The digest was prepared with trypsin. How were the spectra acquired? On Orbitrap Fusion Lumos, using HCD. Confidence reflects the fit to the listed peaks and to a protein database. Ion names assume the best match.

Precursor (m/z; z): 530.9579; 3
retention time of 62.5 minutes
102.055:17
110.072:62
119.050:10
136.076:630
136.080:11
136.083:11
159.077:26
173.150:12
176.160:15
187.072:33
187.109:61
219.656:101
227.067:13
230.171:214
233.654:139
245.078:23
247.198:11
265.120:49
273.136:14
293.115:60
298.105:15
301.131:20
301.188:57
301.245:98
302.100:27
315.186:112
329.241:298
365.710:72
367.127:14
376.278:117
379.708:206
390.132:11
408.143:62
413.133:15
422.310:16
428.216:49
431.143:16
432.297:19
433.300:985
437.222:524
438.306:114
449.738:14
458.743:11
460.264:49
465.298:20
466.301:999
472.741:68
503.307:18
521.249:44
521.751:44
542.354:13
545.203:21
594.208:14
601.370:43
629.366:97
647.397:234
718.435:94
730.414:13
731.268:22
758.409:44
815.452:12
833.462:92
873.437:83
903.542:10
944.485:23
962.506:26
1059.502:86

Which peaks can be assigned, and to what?
y1 (376.278); y2 (433.300); y4 (647.397); y5 (718.435); y6 (833.462); y7 (962.506); b1 (329.241); b2 (466.301); b2^2 (233.654); b3 (629.366); b3^2 (315.186); b4 (758.409); b4^2 (379.708); b5 (873.437); b5^2 (437.222); b6^2 (472.741); b7 (1059.502); y6-H2O (815.452); b5-H2O^2 (428.216); b7-H2O^2 (521.249); a1 (301.245); a2 (438.306); a3 (601.370); a4 (730.414); int. DA-CO (159.077); int. DA (187.072); int. ED-H2O (227.067); int. ED (245.078); int. YE-CO (265.120); int. HY-CO (273.136); int. YE (293.115); int. HY (301.131); int. DAD (302.100); int. YED-H2O (390.132); int. YED (408.143); int. EDAD (431.143); int. HYED (545.203); imm E (102.055); imm H (110.072); imm Y (136.076); whole tag (230.171); b7-H2O^2 isotope (521.751)

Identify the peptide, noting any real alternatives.
(tmt)-VHYEDADVGK(tmt)
Confidence in the match: 99%

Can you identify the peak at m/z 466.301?
That's b2 at m/z 466.301, in other words the first 2 residues (VH), charge 1+.